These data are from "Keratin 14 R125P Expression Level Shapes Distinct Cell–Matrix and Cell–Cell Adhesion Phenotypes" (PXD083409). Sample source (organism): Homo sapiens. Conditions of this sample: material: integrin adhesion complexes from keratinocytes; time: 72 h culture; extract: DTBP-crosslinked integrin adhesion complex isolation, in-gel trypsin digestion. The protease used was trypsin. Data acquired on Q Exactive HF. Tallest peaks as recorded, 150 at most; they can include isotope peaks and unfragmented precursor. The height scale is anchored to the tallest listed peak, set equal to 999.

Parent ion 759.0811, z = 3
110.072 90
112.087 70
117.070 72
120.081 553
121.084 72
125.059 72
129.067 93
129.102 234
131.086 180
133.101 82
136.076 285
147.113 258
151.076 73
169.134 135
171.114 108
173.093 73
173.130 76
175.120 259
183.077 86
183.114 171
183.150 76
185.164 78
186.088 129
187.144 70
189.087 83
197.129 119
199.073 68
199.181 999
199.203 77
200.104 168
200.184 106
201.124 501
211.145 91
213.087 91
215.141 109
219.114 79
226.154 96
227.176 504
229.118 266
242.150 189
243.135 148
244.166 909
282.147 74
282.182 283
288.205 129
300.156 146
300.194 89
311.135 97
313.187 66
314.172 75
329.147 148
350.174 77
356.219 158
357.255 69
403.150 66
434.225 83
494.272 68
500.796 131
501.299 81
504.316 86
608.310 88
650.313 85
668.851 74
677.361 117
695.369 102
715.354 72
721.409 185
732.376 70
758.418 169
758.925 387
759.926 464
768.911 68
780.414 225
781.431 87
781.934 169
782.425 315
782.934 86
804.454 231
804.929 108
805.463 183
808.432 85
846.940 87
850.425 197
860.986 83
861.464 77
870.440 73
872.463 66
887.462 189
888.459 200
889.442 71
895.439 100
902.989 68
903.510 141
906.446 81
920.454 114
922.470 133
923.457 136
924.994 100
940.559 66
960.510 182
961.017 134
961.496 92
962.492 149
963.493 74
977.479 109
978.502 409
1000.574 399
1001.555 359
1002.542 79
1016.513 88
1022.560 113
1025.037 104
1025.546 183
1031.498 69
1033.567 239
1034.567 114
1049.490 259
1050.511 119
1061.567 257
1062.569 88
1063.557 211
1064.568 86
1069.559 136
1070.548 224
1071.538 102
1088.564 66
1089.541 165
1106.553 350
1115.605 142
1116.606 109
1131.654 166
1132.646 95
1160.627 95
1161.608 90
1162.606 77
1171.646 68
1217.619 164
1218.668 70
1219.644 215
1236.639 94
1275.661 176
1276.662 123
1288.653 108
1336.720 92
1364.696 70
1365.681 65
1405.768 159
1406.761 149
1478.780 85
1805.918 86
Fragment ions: none
Interpretation: no peptide assigned